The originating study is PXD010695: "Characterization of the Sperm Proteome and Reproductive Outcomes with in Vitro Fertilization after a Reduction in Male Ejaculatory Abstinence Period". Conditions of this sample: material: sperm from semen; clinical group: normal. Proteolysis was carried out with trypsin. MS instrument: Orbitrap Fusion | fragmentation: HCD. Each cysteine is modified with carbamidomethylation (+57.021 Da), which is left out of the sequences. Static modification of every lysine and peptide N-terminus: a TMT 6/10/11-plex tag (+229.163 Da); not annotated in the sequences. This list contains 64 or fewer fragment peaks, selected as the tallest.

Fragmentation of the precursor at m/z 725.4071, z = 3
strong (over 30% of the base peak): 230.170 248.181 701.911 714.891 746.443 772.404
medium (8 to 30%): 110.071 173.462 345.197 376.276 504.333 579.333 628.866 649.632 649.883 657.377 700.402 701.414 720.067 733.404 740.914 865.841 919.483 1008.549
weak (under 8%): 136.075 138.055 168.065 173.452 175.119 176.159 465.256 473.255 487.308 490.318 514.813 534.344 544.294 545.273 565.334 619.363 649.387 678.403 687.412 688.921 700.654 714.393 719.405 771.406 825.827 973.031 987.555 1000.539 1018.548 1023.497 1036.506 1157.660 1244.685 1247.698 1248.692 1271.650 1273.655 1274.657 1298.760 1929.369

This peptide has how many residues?
The peptide has 13 residues.

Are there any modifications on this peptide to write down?
Modifications to report: none.

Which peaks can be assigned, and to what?
- y1 +K, 376.276
- y3 +CL, 649.387
- y4 +P, 746.443
- y8^2, 701.911
- b1 +D, 345.197
- b2 +Q, 473.255
- b3 +A, 544.294
- b4 +L, 657.377
- b5 +D, 772.404
- b9^2, 714.891
- p-18^3, 719.405
- cleaved tag, 230.170

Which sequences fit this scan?
#1 DQALDPSKDPCLK, probability 99%

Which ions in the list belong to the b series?
b1, b2, b3, b4, b5 and b9.